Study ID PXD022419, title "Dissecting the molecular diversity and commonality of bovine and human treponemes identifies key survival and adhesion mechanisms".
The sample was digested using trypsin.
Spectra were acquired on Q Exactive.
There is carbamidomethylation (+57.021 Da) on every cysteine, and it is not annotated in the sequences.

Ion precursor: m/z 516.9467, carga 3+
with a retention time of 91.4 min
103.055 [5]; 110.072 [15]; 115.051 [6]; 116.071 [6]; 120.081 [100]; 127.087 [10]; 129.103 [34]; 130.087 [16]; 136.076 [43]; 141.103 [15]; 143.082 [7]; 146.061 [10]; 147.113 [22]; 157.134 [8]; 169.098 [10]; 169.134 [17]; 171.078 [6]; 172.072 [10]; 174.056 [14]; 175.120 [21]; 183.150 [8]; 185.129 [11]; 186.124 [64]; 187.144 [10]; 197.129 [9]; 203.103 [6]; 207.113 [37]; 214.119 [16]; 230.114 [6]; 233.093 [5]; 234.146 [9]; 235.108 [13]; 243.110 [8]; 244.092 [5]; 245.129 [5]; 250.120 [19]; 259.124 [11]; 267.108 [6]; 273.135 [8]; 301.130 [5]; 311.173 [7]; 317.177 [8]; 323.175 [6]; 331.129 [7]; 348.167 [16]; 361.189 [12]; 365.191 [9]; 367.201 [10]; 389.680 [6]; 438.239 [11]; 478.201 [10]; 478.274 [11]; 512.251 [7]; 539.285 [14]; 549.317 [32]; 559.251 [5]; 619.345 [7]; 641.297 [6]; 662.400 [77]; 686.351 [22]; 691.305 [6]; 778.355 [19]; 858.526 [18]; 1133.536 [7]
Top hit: NVFSENPVIAIW(kyn)R (90%)
Modifications: oxidation to kynurenine on W12
Elemental formula: C71H109N19O20
Calculated monoisotopic mass: 1547.8096 Da
Explained intensity: 52%
Bonds covered: 8 of 12
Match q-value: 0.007
Protein: B3/B4 tRNA-binding domain-containing protein (HMPREF9195_01531, A0AA87TEJ6)
Protein positions: 55-67
Peak assignments: 175.120: y1, 365.191: y2, 478.274: y3, 549.317: y4, 662.400: y5, 858.526: y7, 214.119: b2, 361.189: b3, 691.305: b6, 348.167: y2-NH3, 559.251: b5-H2O, 186.124: a2, 157.134: internal-IA-CO, 169.134: internal-PV-CO, 185.129: internal-IA, 197.129: internal-PV, 207.113: internal-FS-CO, 235.108: internal-FS, 244.092: internal-EN, 311.173: internal-NPV, 331.129: internal-SEN, 120.081: immonium F